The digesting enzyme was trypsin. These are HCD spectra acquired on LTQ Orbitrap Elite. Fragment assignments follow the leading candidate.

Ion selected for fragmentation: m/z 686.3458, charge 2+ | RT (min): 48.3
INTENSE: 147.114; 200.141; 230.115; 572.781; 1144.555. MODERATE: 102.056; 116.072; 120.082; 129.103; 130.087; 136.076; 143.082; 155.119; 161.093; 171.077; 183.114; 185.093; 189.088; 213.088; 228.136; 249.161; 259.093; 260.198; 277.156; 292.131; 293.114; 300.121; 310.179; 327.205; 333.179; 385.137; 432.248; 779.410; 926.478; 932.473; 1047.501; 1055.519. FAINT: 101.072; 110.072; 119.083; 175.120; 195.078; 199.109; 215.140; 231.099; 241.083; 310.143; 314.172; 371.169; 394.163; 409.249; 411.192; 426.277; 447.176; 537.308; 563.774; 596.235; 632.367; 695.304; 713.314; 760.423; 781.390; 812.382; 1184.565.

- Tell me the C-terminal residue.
  That is lysine (K).

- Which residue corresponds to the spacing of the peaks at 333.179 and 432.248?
  Spacing 99.069 -> valine (V), residue mass 99.068.

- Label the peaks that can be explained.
  147.114 y_1 +K; 333.179 y_3 +GE; 432.248 y_4 +V; 632.367 y_6 +TV; 760.423 y_7 +Q; 932.473 y_9 +GD; 1047.501 y_10 +D; 1144.555 y_11 +P; 572.781 y_11^2; 228.136 b_2 +NL; 129.103 y_1-H2O; 130.087 y_1-NH3; 563.774 y_11-H2O^2; 200.141 a_2; 385.137 internal-PDGD; 101.072 Q immonium; 102.056 E immonium

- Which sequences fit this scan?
  NLPDGDQTVVGEK
Confidence: 0.99
Further peaks fit a co-eluting peptide: STEEFNQQVYK (2+), giving 189.088 b_2; 310.179 y_2; 409.249 y_3; 447.176 b_4; 537.308 y_4; 779.410 y_6; 926.478 y_7; 1055.519 y_8; 1184.565 y_9